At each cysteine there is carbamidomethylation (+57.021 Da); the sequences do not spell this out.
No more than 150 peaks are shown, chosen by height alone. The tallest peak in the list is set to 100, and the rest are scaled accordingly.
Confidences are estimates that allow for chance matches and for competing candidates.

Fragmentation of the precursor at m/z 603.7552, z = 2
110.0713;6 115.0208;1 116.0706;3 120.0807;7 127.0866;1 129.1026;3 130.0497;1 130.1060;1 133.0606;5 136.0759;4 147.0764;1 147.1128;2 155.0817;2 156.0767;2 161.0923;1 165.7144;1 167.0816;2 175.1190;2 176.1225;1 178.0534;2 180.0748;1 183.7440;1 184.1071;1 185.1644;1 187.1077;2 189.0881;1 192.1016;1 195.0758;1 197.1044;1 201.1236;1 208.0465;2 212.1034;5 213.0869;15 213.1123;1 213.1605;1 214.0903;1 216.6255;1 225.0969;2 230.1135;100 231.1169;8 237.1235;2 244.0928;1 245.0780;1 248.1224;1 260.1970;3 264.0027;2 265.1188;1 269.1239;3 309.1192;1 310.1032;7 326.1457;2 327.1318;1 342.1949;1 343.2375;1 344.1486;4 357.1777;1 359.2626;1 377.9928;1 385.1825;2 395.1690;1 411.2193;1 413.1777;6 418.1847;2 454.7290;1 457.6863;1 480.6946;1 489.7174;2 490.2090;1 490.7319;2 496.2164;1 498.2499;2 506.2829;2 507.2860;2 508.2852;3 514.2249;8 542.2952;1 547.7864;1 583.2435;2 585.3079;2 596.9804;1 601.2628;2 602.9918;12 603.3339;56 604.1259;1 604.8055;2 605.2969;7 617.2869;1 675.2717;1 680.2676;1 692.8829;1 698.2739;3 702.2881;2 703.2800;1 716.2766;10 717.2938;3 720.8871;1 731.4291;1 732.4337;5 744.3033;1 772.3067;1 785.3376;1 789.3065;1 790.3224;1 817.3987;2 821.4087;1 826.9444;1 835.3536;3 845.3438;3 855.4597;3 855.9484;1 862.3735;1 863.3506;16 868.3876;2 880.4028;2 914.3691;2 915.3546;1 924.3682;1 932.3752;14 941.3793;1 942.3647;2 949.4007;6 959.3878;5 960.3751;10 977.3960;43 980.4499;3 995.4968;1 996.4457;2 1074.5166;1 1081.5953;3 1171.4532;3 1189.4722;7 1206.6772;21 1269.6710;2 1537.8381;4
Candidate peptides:
  STSHTSDFNPN, probability 99%
Mods: none
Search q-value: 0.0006
Cleavage: one end was not made by the enzyme
Residues the ladder does not order: S1-T2, S3-H4, D7-F8
Assignments: 110.07 = imm H, 120.08 = imm F, 133.06 = y1, 161.09 = a2, 189.09 = b2, 197.10 = internal SH-28, 212.10 = y2-18, 213.09 = y2-17, 214.09 = y2-17+i, 225.10 = internal SH, 230.11 = y2, 231.12 = y2+i, 248.12 = a3, 326.15 = y3-18, 327.13 = y3-17, 385.18 = a4, 395.17 = b4-18, 413.18 = b4, 457.69 = y8-17(2+), 496.22 = b5-18, 514.22 = b5, 583.24 = b6-18, 601.26 = b6, 675.27 = y6-18, 698.27 = b7-18, 835.35 = a8, 845.34 = b8-18, 863.35 = b8, 914.37 = y8-17, 949.40 = a9, 959.39 = b9-18, 960.38 = b9-17, 977.40 = b9

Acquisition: Sampled organism(s): Homo sapiens. The study asks how the ubiquitin ligase adaptor SPOP modifies ZMYND8 in clear cell renal cell carcinoma and drives mTOR inhibitor resistance. For this dataset, tagged ZMYND8 was co-expressed with ubiquitin and SPOP in 293T cells and immunopurified (anti-HA or anti-Flag) to map ubiquitination sites. Protein digestion was performed with trypsin. The experiment used LTQ Orbitrap Elite as its mass spectrometer. Fragments with a clear isotope pattern were recalculated as singly charged ions.